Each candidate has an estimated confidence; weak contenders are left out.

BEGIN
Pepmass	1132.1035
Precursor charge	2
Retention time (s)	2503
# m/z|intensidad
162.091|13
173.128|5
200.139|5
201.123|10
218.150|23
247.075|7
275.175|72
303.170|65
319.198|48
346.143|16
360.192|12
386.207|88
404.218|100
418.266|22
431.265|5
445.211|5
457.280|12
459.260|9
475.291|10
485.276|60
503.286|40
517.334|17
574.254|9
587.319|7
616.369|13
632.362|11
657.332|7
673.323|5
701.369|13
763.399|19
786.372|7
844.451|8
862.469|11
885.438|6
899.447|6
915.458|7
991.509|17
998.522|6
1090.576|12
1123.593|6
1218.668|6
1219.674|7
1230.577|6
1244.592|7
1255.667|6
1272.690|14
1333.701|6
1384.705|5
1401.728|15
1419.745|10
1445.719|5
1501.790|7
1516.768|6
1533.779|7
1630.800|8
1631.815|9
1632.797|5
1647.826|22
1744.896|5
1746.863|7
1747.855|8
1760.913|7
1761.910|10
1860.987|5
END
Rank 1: (+26)-LYTVINNSNKVEVMDVVTAK (probable)
Monoisotopic mass: 2262.1930 Da
Bonds covered: 16 of 19
Protein's organism: Flavobacterium johnsoniae
Observed mass: 2262.192 Da
Order not shown by the fragments: L1-Y2, S8-N9, A19-K20
Annotated peaks: {"y2": 218.15, "y3": 319.20, "y4": 418.27, "y5": 517.33, "y6": 632.36, "y7": 763.40, "y8": 862.47, "y9": 991.51, "y10": 1090.58, "y11": 1218.67, "y13": 1419.75, "y14": 1533.78, "y15": 1647.83, "y16": 1760.91, "b2": 303.17, "b3": 404.22, "b4": 503.29, "b5": 616.37, "b7": 844.45, "b10^2": 587.32, "b11": 1272.69, "b12": 1401.73, "b12^2": 701.37, "b14": 1631.82, "b15": 1746.86, "y2-H2O": 200.14, "y2-NH3": 201.12, "y14-NH3": 1516.77, "y15-NH3": 1630.80, "b3-H2O": 386.21, "b4-H2O": 485.28, "b11-NH3": 1255.67, "b12-NH3": 1384.71, "a2": 275.18, "a4": 475.29, "precursor-NH3^2": 1123.59, "internal MD": 247.08, "internal VMD": 346.14, "internal VMDV": 445.21, "y11 M+1": 1219.67, "b15 M+1": 1747.86, "y16 M+1": 1761.91}

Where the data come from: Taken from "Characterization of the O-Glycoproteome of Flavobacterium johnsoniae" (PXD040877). The sample derives from Flavobacterium johnsoniae UW101. Proteins were proteolysed with trypsin. Mass spectrometer used: Orbitrap Fusion Lumos.